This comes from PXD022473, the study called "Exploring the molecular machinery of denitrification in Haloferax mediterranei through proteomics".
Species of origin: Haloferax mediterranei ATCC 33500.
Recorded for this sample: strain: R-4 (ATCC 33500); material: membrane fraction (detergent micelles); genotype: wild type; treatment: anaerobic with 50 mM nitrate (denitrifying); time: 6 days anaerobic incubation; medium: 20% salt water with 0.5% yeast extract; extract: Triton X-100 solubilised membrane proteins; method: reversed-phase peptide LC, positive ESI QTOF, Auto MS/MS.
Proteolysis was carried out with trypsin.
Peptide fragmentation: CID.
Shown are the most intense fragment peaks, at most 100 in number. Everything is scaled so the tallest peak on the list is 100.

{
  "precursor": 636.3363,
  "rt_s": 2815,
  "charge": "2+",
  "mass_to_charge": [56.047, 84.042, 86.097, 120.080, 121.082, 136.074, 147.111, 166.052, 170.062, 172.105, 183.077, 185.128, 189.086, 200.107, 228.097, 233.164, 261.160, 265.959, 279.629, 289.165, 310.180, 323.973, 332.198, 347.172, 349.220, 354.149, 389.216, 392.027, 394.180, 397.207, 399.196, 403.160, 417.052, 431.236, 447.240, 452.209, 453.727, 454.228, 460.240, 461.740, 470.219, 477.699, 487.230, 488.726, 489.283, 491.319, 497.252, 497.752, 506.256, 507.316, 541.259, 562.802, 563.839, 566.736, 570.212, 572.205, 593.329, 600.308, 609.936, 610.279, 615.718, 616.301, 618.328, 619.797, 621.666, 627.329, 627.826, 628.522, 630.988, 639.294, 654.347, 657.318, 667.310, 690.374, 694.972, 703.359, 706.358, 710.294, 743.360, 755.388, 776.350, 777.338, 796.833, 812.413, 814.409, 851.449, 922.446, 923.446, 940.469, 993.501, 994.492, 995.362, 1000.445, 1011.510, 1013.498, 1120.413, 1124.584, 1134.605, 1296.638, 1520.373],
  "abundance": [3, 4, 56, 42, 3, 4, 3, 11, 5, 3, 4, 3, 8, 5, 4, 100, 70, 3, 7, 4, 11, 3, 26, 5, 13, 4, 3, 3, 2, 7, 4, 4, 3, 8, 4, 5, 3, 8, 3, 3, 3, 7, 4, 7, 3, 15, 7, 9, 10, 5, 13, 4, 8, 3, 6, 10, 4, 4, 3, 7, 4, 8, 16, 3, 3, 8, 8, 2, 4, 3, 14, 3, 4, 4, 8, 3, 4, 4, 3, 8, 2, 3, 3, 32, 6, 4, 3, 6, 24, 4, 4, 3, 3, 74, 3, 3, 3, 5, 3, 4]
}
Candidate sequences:
1) FIAQGTLSGSYK: 0.99
PTMs: none
Chemical formula: C58H90N14O18
Precursor mass error: +1.8 ppm
Share of listed intensity explained: 65%
Backbone bonds with an ion: 11 of 11
Neutral mass: 1270.658 Da
Order taken from the database: none
Peak labels:
- 233.164: a2
- 1011.510: y10
- 261.160: b2
- 86.097: imm(L/I)
- 120.080: imm(F)
- 812.413: y8
- 332.198: b3
- 940.469: y9
- 618.328: b6
- 654.347: y6
- 541.259: y5
- 310.180: y2
- 506.256: y10^2
- 497.752: y10-17^2
- 454.228: y4
- 755.388: y7
- 627.826: prec-17^2
- 627.329: prec-18^2
- 397.207: y3
- 497.252: y10-18^2
- 923.446: y9-17
- 600.308: b6-18
- 993.501: y10-18
- 994.492: y10-17
- 136.074: imm(Y)
- 562.802: y11^2
- 1124.584: y11
- 461.740: y9-18^2
- 922.446: y9-18
- 121.082: imm(F) isotope
- 147.111: y1
- 185.128: IA internal